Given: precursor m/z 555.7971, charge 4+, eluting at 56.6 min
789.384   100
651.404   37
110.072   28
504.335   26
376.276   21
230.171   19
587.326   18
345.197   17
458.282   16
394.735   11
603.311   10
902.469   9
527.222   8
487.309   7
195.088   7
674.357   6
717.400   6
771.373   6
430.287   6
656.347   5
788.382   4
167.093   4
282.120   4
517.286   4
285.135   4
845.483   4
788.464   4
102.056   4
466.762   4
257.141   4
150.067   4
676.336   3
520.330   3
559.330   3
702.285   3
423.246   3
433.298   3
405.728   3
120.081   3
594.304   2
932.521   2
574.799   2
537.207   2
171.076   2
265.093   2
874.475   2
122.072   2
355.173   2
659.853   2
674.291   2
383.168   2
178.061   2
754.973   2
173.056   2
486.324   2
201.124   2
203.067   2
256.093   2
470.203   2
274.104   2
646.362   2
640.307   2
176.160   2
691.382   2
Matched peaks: {"376.28": "y1+ +K[TMT6plex]", "504.34": "y2+ +Q", "651.40": "y3+ +F", "788.46": "y4+ +H", "394.74": "y4++", "845.48": "y5+ +G", "423.25": "y5++", "932.52": "y6+ +S", "466.76": "y6++", "517.29": "y7++ +T", "574.80": "y8++ +D", "603.31": "y9++ +G", "659.85": "y10++ +I", "345.20": "b1+ +[TMT6plex]-D", "458.28": "b2+ +L", "587.33": "b3+ +E", "674.36": "b4+ +S", "789.38": "b5+ +D", "902.47": "b6+ +I", "486.32": "y2-H2O+", "487.31": "y2-NH3+", "594.30": "y9-H2O++", "656.35": "b4-H2O+", "771.37": "b5-H2O+", "430.29": "a2+", "559.33": "a3+", "646.36": "a4+", "874.48": "a6+", "167.09": "GH-CO internal", "173.06": "GD internal", "195.09": "GH internal", "203.07": "SD internal", "256.09": "GDT-H2O internal", "257.14": "HF-CO internal", "274.10": "GDT internal", "282.12": "SGH internal", "285.14": "HF internal", "383.17": "TSGH internal", "102.06": "Imm-E", "110.07": "Imm-H", "120.08": "Imm-F", "230.17": "intact tag"}
Proposed sequence: [TMT6plex]-DLESDIIGDTSGHFQK[TMT6plex], confident
PTMs: a TMT 6/10/11-plex tag on the N-terminus and a TMT 6/10/11-plex tag on K16 | Calculated mass: 2219.1476 Da | Error: +5.3 ppm | Order not shown by the fragments: none

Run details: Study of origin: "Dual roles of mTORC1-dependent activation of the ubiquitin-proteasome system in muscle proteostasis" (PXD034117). This sample is of Mus musculus origin. The sample: material: skeletal muscle. Enzyme: trypsin. Run on Q Exactive HF.